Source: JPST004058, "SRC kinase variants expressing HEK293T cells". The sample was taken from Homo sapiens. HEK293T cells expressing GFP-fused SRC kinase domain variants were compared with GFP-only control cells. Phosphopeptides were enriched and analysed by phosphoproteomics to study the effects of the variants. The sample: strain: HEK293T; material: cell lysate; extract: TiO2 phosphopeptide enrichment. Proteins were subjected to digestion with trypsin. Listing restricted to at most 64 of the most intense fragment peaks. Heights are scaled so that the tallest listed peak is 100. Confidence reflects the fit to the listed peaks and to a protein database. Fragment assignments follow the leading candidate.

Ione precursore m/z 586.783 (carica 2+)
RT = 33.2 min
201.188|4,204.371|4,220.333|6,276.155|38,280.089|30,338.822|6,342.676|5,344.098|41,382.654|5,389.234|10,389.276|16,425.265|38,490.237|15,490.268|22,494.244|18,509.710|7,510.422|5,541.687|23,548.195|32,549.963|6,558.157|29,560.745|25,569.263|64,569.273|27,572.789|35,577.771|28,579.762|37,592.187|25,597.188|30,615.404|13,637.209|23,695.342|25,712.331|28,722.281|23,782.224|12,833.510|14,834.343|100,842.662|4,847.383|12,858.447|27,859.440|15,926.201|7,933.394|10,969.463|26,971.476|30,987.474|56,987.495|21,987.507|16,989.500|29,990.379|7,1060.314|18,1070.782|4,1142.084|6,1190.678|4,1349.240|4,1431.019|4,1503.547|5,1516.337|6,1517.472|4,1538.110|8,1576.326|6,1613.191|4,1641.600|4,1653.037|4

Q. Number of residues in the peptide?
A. Peptide length = 9 residues.

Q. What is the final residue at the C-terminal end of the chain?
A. K, that is, lysine.

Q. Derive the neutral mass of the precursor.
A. 1171.551 Da, i.e. (m/z − 1.00728) × 2.

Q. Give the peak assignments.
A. [(276.155, "y2 +EK"), (389.234, "y3 +L"), (615.404, "y5 +LI"), (858.447, "y6 +Y(ph)"), (987.474, "y7 +E"), (494.244, "y7++"), (558.157, "b4"), (969.463, "y7-H2O"), (577.771, "parent-H2O++")]

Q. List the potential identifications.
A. {"GQEY(ph)LILEK": "99%"}

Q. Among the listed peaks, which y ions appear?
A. y2, y3, y5, y6 and y7.

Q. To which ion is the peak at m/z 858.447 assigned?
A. The peak at m/z 858.447 belongs to y6, i.e. the last 6 residues (YLILEK), charge 1+.

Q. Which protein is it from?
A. Tyrosine-protein kinase Tec (TEC, P42680), residues 203 to 211.

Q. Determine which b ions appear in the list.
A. b4.